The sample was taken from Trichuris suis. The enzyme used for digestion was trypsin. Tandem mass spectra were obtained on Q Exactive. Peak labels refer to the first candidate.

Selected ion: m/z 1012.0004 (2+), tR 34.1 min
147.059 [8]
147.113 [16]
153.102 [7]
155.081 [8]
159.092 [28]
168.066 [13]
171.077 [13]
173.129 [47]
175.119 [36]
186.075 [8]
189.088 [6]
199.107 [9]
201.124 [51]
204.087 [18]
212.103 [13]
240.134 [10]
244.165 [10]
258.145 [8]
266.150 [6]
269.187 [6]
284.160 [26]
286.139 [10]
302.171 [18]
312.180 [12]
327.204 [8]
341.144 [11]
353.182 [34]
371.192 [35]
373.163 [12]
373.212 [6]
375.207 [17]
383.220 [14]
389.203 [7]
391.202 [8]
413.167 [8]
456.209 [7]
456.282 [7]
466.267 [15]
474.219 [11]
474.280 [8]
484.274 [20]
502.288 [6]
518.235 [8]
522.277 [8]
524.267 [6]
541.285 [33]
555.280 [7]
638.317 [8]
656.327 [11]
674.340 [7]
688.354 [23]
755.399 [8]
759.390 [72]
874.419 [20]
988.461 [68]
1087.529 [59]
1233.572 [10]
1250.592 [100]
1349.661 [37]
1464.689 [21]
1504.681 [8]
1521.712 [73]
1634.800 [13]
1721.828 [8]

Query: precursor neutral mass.
2021.986 Da; that is (m/z − 1.00728) times 2.

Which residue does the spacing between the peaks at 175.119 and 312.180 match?
The step is 137.061; histidine (H) has residue mass 137.059 and matches it.

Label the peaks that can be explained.
175.119 y1 | 312.180 y2 | 383.220 y3 | 541.285 y5 | 688.354 y6 | 759.390 y7 | 874.419 y8 | 988.461 y9 | 1087.529 y10 | 1250.592 y11 | 1349.661 y12 | 1464.689 y13 | 1521.712 y14 | 1634.800 y15 | 1721.828 y16 | 201.124 b2 | 302.171 b3 | 389.203 b4 | 502.288 b5 | 674.340 b7 | 1233.572 y11-NH3 | 1504.681 y14-NH3 | 284.160 b3-H2O | 371.192 b4-H2O | 484.274 b5-H2O | 656.327 b7-H2O | 755.399 b8-H2O | 173.129 a2 | 171.077 int TS-H2O | 189.088 int TS | 240.134 int SLG-H2O | 258.145 int SLG | 286.139 int LGD

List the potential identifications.
#1 SLTSLGDVYVNDAFGTAHR (firm)

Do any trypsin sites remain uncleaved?
None present.